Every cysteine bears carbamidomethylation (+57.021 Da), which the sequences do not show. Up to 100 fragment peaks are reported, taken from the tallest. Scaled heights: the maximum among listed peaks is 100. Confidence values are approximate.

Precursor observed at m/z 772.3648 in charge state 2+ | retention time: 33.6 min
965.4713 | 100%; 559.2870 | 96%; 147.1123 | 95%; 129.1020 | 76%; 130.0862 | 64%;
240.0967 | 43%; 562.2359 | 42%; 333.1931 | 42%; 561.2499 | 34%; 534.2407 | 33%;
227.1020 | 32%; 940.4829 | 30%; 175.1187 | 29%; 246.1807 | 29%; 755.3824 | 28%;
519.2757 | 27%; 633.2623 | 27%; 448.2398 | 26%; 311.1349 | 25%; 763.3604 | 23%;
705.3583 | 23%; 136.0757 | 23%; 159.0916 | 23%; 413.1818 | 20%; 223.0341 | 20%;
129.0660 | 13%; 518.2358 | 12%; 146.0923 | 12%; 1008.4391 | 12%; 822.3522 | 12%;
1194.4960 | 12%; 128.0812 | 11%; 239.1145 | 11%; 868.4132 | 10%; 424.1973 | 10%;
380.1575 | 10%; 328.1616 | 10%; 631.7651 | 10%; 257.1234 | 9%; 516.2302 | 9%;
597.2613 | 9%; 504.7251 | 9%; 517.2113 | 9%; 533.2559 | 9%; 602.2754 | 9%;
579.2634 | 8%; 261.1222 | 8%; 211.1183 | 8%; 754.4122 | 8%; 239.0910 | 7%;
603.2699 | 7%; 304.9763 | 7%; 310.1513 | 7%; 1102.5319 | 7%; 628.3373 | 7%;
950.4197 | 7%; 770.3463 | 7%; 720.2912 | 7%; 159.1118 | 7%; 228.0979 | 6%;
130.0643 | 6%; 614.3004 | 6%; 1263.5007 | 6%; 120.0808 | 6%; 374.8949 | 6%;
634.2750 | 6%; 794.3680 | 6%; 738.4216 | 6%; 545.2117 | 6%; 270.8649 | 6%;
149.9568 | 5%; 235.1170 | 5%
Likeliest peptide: QQANHPYWADSVK
Estimated confidence: 99%
Modifications: none; Calculated monoisotopic mass: 1542.7215 Da; Error: -4.2 ppm; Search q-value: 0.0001; From protein: DNA topoisomerase 3-beta-1 (Top3b, Q9Z321); Taxon: Mus musculus; Neutral mass: 1542.715 Da
Explained peaks: [(965.4713, "y8"), (147.1123, "y1"), (129.1020, "y1-H2O"), (130.0862, "y1-NH3"), (240.0967, "b2-NH3"), (562.2359, "b5-NH3"), (561.2499, "b5-H2O"), (246.1807, "y2"), (519.2757, "y5"), (633.2623, "int PYWAD"), (448.2398, "y4"), (311.1349, "b3-NH3"), (763.3604, "precursor-H2O++"), (705.3583, "y6"), (136.0757, "Y immonium"), (159.0916, "W immonium"), (518.2358, "int PYWA"), (1008.4391, "b8-NH3"), (822.3522, "b7-NH3"), (1194.4960, "b10-NH3"), (239.1145, "b2-H2O"), (868.4132, "y7"), (424.1973, "b4-H2O"), (328.1616, "b3"), (257.1234, "b2"), (597.2613, "b10-H2O++"), (504.7251, "b8-NH3++"), (579.2634, "b5"), (261.1222, "int PY"), (310.1513, "b3-H2O"), (1102.5319, "y9"), (235.1170, "int HP")]

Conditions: The biological material was derived from Mus musculus. Recorded for this sample: material: male germ cells; fraction: fraction 2. Proteolysis: trypsin. Acquisition: HCD on Q Exactive HF.